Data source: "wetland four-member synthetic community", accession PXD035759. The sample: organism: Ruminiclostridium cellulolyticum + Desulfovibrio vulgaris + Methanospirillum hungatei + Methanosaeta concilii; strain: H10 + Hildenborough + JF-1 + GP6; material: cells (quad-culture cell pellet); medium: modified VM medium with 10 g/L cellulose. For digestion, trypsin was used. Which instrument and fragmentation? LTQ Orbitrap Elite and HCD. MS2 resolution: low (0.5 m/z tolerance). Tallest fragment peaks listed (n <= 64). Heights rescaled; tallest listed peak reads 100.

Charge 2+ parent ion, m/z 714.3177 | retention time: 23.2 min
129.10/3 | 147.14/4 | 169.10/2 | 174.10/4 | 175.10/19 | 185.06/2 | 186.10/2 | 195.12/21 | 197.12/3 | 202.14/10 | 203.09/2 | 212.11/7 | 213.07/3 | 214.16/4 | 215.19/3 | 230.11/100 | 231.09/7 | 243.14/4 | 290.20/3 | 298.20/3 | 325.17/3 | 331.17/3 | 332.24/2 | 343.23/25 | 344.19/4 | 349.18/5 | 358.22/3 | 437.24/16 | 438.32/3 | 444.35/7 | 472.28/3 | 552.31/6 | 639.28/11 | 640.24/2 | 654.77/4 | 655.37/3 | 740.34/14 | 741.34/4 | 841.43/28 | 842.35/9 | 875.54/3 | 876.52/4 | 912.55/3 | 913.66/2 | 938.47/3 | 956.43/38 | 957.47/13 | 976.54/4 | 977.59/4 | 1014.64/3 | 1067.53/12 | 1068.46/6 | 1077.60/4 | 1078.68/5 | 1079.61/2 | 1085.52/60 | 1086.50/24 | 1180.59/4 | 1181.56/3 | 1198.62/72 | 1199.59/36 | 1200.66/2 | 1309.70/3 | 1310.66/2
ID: TQIEDTTSDFDR
Conf.: 0.99
Next best: none close
Chemical formula: C58H90N16O26 | Calculated mass: 1426.6212 Da | Error: -0.3 ppm | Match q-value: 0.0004 | Protein's organism: Ruminiclostridium cellulolyticum | Observed mass: 1426.621 Da
Peak labels: y1 +R at 175.10; y2 +D at 290.20; y3 +F at 437.24; y4 +D at 552.31; y5 +S at 639.28; y6 +T at 740.34; y7 +T at 841.43; y8 +D at 956.43; y9 +E at 1085.52; y10 +I at 1198.62; b2 +TQ at 230.11; b3 +I at 343.23; b4 +E at 472.28; b8 at 876.52; y8-H2O at 938.47; y9-H2O at 1067.53; y10-H2O at 1180.59; b2-H2O at 212.11; b3-H2O at 325.17; a2 at 202.14; a4 at 444.35; y3 M+1 at 438.32; y5 M+1 at 640.24; y6 M+1 at 741.34; y7 M+1 at 842.35; y8 M+1 at 957.47; y9 M+1 at 1086.50; y10 M+1 at 1199.59